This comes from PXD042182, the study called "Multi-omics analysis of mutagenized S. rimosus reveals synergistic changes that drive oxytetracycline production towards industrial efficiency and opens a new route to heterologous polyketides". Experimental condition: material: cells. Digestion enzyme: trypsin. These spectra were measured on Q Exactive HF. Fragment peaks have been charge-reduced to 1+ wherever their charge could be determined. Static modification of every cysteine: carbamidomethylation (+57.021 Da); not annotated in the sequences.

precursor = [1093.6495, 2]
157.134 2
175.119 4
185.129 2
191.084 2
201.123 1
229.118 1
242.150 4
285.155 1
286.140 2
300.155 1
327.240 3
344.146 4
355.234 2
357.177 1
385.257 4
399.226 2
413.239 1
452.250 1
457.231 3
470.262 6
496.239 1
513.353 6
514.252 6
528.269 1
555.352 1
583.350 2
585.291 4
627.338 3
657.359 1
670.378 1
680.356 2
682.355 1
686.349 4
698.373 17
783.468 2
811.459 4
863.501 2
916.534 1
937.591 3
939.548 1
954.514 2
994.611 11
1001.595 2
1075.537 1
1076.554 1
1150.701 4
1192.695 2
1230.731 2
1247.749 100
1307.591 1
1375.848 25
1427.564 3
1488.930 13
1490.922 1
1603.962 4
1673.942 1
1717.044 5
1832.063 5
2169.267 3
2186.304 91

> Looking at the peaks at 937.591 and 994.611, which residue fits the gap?
Subtraction gives 57.020, which matches the residue mass of glycine (G) (57.021).

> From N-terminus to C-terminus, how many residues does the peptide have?
Residues: 21.

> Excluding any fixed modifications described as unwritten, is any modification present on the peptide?
No, there is none to report.

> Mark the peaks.
175.119,y1 +R
385.257,y3 +PI
513.353,y4 +K
937.591,y8
994.611,y9 +G
1150.701,y11 +GV
1247.749,y12 +P
1375.848,y13 +K
1488.930,y14 +I
1603.962,y15 +D
1717.044,y16 +L
1832.063,y17 +D
916.534,y17^2
1001.595,y19^2 +GI
185.129,b2 +AI
242.150,b3 +G
355.234,b4 +I
470.262,b5 +D
583.350,b6 +L
698.373,b7 +D
811.459,b8 +I
939.548,b9 +K
1192.695,b12 +PGV
1673.942,b17
1230.731,y12-NH3
452.250,b5-H2O
680.356,b7-H2O
157.134,a2
327.240,a4
555.352,a6
670.378,a7
783.468,a8
2186.304,p
201.123,internal ID-CO
229.118,internal ID
286.140,internal GID
344.146,internal DLD
399.226,internal IGID
457.231,internal IDLD

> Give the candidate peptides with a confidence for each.
AIGIDLDIKPGVGPVVEKPIR
How sure: 99%

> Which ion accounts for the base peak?
m/z 1247.749 represents y12, namely the last 12 residues (PGVGPVVEKPIR), charge 1+.

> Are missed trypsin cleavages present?
No, none.

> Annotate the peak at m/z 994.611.
What appears at m/z 994.611 is y9, namely the last 9 residues (GPVVEKPIR), charge 1+.

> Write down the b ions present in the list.
b2, b3, b4, b5, b6, b7, b8, b9, b12 and b17.